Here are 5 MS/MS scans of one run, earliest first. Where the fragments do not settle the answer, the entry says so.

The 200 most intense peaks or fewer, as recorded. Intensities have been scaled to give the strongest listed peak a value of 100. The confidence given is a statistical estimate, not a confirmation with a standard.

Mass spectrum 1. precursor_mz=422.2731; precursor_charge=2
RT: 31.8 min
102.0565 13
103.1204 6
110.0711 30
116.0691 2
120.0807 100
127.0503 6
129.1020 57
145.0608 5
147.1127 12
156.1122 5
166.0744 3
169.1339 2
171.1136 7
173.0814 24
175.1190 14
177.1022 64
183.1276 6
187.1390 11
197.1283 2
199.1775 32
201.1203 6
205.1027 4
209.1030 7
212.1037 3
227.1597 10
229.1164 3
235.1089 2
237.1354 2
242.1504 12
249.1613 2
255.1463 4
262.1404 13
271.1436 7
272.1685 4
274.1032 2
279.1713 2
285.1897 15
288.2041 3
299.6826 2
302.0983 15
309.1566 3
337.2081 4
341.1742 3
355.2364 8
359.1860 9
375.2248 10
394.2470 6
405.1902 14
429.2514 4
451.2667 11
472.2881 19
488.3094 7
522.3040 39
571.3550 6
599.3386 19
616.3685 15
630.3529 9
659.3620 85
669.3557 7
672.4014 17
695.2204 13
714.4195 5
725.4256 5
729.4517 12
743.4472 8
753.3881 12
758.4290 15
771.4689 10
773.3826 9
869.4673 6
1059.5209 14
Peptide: LLQLIDK picked at isotope +1
Probability correct: 0.60
Alternative assignments: ILQILDK picked at isotope +1 [0.25]
Assignments (best match): [(129.10, "y1-H2O"), (599.34, "y5-NH3"), (616.37, "y5"), (262.14, "y2"), (729.45, "y6"), (147.11, "y1"), (375.22, "y3"), (355.24, "b3"), (488.31, "y4"), (299.68, "y5-H2O^2+")]

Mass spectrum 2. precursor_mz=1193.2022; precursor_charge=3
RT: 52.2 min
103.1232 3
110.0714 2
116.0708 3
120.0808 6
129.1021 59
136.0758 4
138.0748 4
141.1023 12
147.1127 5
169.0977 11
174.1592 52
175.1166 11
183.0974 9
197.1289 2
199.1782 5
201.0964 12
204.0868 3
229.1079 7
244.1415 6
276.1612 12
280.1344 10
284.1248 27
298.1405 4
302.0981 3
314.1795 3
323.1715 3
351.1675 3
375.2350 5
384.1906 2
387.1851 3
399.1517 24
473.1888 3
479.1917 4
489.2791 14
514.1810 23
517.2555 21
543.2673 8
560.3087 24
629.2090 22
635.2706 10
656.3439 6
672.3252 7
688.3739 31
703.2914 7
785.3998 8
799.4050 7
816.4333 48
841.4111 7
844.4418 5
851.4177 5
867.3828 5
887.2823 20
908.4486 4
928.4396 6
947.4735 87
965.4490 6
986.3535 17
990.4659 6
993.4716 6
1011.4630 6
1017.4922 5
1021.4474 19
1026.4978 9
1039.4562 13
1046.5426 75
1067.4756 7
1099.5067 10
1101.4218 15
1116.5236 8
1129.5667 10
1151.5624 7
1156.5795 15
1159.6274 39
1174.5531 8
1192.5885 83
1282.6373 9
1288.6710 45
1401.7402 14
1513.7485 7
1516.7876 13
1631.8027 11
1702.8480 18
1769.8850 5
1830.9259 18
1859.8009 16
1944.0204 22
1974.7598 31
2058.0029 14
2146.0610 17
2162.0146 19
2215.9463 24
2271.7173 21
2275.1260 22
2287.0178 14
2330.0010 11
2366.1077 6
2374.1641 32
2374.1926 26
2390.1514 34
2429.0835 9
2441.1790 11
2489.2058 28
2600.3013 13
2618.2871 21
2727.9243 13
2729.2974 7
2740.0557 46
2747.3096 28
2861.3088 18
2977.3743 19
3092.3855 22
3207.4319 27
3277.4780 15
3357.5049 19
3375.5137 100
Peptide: EAPADDDDEEVDESDLKADDIEIVMQQANVTR picked at isotope +2
Probability correct: 0.99
Modified residues: none
Calculated mass: 3574.5741 Da
Bonds covered: 27 of 31
Assignments: [(3375.51, "y30"), (947.47, "y8"), (1046.54, "y9"), (816.43, "y7"), (1288.67, "y11"), (1159.63, "y10"), (2390.15, "y21"), (688.37, "y6"), (2489.21, "y22"), (2747.31, "y24"), (284.12, "int(PAD)"), (3207.43, "y28"), (399.15, "int(PADD)"), (560.31, "y5"), (514.18, "int(PADDD)"), (3092.39, "y27"), (629.21, "int(PADDDD)"), (2275.13, "y20"), (1944.02, "y17"), (2618.29, "y23"), (3357.50, "y30-H2O"), (2977.37, "y26"), (1830.93, "y16"), (1702.85, "y15"), (2146.06, "y19"), (489.28, "y4"), (1401.74, "y12"), (1516.79, "y13"), (141.10, "int(AP-CO)"), (169.10, "int(AP)"), (1631.80, "y14"), (175.12, "y1"), (1129.57, "y20-NH3^2+"), (799.41, "y7-NH3"), (2729.30, "y24-H2O"), (375.24, "y3"), (298.14, "b3"), (473.19, "int(DEEV)"), (351.17, "b4-H2O"), (302.10, "int(ADD)")]

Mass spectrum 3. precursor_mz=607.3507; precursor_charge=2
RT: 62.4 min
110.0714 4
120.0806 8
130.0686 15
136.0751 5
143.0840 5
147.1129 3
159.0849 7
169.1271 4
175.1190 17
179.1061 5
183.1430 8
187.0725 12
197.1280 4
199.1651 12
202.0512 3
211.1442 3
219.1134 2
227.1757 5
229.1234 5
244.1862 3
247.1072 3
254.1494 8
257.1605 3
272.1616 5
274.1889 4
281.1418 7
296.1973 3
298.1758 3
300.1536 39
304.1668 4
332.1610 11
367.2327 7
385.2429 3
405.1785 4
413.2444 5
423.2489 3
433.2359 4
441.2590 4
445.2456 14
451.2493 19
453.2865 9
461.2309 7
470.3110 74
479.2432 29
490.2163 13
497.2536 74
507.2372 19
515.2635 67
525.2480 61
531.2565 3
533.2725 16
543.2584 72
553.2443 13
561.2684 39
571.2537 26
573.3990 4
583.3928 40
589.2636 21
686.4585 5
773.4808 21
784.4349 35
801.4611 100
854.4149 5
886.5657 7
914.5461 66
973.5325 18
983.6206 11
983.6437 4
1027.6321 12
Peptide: ADLLW(diox)IPVVR
Probability correct: 0.90
Modified residues: dioxidation on W5
Calculated mass: 1212.6867 Da
Bonds covered: 7 of 9
Assignments: [(801.46, "y6"), (470.31, "y4"), (914.55, "y7"), (583.39, "y5"), (300.15, "b3"), (784.43, "y6-NH3"), (175.12, "y1"), (445.25, "int(LLW(diox))"), (187.07, "b2"), (1027.63, "y8"), (453.29, "y4-NH3"), (413.24, "b4"), (272.16, "a3"), (274.19, "y2"), (296.20, "int(PVV)"), (257.16, "y2-NH3"), (385.24, "a4")]

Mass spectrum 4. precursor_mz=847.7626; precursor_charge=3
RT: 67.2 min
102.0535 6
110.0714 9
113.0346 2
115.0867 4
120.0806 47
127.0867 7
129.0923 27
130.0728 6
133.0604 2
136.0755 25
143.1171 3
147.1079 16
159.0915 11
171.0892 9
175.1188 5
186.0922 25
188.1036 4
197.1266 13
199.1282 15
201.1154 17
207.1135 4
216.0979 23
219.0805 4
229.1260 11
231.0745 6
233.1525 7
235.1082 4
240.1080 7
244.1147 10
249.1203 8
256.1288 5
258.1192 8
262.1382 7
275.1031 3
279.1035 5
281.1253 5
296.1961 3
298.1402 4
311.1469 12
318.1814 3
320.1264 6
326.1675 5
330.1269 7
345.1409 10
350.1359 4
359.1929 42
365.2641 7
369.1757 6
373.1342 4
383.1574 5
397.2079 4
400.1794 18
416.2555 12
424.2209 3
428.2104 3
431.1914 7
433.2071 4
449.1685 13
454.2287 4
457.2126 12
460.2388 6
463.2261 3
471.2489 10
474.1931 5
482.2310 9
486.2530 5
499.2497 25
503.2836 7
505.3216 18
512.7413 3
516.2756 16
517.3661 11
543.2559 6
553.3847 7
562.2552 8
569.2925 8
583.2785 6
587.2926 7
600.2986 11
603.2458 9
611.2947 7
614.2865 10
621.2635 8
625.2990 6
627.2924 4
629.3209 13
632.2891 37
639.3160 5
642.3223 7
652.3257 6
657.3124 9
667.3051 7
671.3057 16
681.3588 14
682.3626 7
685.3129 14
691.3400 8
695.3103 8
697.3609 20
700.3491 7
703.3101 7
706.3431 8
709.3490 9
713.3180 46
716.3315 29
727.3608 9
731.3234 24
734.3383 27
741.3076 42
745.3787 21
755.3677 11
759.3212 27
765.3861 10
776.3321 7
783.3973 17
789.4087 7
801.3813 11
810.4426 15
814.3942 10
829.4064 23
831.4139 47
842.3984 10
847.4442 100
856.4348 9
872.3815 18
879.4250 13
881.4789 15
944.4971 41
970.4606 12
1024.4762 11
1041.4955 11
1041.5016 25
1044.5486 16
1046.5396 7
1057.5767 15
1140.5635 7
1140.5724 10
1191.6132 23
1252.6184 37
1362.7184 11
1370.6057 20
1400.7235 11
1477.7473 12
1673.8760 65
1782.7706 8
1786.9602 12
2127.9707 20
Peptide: ANVDVTNQQAVDDLLLSLDGTPNK picked at isotope +1
Probability correct: 0.50
Alternative assignments: ANVDVTNQQAVDDLLLSLDGTPN(deam)K [0.05]
Assignments (best match): [(831.41, "y8"), (944.50, "y9"), (499.25, "b5"), (1370.61, "b13"), (400.18, "b4"), (516.28, "y5"), (1057.58, "y10"), (970.46, "b9"), (1024.48, "b10-NH3"), (600.30, "b6"), (1400.72, "y13"), (1041.50, "b10"), (842.40, "b8"), (614.29, "y6-NH3"), (814.39, "y8-NH3"), (482.23, "b5-NH3"), (727.36, "y7-NH3"), (1140.56, "b11"), (583.28, "b6-NH3"), (383.16, "b4-NH3")]

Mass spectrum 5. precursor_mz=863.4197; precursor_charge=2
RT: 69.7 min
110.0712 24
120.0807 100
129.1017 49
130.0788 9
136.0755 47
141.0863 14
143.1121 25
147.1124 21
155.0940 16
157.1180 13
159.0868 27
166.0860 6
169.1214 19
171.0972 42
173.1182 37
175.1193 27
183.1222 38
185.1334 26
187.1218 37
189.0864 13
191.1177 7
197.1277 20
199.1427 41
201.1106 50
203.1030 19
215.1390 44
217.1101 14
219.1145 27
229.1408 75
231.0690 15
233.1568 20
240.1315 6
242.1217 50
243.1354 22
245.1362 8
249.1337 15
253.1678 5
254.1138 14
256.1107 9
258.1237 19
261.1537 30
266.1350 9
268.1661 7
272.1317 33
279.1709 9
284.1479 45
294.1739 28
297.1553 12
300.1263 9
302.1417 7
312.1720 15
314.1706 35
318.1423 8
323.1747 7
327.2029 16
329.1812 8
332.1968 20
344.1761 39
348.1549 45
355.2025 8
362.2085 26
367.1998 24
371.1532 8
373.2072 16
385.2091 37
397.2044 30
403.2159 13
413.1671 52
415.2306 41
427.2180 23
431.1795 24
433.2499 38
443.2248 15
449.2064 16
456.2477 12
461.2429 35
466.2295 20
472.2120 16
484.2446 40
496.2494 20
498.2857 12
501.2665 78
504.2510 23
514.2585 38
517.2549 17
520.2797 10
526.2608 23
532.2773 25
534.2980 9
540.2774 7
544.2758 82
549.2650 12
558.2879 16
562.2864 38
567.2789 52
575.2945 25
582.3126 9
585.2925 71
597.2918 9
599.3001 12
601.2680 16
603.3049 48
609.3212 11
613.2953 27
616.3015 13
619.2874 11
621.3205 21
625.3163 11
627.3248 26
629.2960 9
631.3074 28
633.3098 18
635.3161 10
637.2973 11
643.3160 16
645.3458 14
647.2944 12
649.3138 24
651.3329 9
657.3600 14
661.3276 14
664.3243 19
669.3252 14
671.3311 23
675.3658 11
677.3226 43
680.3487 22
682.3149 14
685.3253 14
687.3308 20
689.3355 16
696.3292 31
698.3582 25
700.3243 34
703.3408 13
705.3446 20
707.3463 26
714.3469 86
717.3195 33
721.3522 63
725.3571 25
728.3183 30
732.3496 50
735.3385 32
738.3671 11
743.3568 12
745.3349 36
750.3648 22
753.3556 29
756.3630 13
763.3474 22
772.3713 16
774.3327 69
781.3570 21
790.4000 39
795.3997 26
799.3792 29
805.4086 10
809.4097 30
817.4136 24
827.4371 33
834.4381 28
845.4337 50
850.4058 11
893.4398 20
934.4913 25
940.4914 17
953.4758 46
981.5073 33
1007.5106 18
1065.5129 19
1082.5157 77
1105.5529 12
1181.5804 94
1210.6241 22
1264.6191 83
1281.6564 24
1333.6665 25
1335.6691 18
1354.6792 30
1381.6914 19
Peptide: DDISIVEYLTSEANR picked at isotope +1
Probability correct: 0.90
Modified residues: none
Calculated mass: 1723.8265 Da
Bonds covered: 9 of 14
Assignments: [(1181.58, "y10"), (1082.52, "y9"), (413.17, "b4-H2O"), (136.08, "Imm-Y"), (953.48, "y8"), (677.32, "y6"), (790.40, "y7"), (272.13, "y2-NH3"), (175.12, "y1"), (431.18, "b4"), (1381.69, "y12"), (772.37, "b7"), (472.21, "y4-NH3"), (625.32, "b6-H2O"), (805.41, "y14^2+")]

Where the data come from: Digestion enzyme: trypsin.